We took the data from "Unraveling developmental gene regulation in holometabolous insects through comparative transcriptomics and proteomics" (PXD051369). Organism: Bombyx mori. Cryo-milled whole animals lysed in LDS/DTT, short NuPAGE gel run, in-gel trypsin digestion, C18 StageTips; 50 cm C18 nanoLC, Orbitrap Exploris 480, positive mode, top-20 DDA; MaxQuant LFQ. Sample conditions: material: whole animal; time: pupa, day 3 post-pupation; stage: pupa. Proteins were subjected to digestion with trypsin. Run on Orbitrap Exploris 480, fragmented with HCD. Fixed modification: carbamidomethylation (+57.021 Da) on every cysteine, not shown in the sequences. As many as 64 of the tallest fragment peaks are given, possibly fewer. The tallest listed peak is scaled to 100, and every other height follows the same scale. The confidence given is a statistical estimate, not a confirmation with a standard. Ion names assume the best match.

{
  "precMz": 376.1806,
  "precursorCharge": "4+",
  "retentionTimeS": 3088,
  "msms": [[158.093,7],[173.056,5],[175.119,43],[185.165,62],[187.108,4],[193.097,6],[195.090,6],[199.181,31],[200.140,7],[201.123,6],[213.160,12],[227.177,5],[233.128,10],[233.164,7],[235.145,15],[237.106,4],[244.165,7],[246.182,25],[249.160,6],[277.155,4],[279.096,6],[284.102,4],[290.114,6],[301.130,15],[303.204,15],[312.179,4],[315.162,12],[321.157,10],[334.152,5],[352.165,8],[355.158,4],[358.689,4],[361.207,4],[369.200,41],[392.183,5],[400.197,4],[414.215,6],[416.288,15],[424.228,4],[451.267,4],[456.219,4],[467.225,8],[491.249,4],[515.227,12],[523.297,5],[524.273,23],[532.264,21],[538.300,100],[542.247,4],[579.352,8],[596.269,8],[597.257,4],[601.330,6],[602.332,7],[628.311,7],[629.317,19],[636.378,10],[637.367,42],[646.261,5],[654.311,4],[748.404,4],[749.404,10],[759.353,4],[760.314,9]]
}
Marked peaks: 158.093 is y1-NH3 | 175.119 is y1 | 249.160 is a2 | 277.155 is b2 | 312.179 is y2 | 315.162 is y5++ | 352.165 is int(HVD) | 369.200 is y3 | 400.197 is int(YHV) | 414.215 is b3 | 515.227 is int(YHVD) | 532.264 is y4 | 628.311 is b5 | 629.317 is y5 | 759.353 is b6
Rank 1: LYHVDMNPYGHR
Estimated probability: 99%
Modifications: none
Chemical formula: C67H96N20O18S
Calculated mass: 1500.6932 Da
Error: +0.1 ppm
Bonds covered: 9 of 11
From protein: Glutathione transferase o1 (732973, Q1HPV9)
Organism: Bombyx mori
Measured neutral mass: 1500.693 Da
Residues whose order the peaks leave open: L1-Y2, V4-D5